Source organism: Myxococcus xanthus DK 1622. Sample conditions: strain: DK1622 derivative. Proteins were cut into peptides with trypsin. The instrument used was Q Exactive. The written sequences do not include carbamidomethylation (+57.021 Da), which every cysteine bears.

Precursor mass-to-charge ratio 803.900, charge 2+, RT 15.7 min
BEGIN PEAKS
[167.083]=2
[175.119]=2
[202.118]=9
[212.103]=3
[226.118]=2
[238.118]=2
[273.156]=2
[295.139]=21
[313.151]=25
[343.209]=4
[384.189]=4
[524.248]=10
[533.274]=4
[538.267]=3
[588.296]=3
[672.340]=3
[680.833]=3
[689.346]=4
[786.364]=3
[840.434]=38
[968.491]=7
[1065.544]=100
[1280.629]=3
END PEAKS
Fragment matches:
175.119,y_1
202.118,a_3
212.103,b_3-18
226.118,int(QP)
295.139,int(PSQ-18)
313.151,int(PSQ)
343.209,y_3
384.189,int(APSQ)
524.248,b_6-18
533.274,y_13(2+)
588.296,y_14-18(2+)
672.340,y_8
680.833,y_16-17(2+)
689.346,y_16(2+)
840.434,y_10
968.491,y_12
1065.544,y_13
1280.629,y_15
Sequences that fit: {"ASAPSQPGAPASGGGAPAR": "90%"}
Modifications: none
Formula: C66H107N23O24
Calculated monoisotopic mass: 1605.7859 Da
Matched intensity: 95%
Backbone bonds with an ion: 8 of 18
Protein: Uncharacterized protein (MXAN_1353, Q1DCL3)
Position in protein: 124-142
Neutral mass: 1605.785 Da
Stretches of unproven order: A1-A3, S5-Q6, G8-A9, P10-A11, S12-A16, P17-A18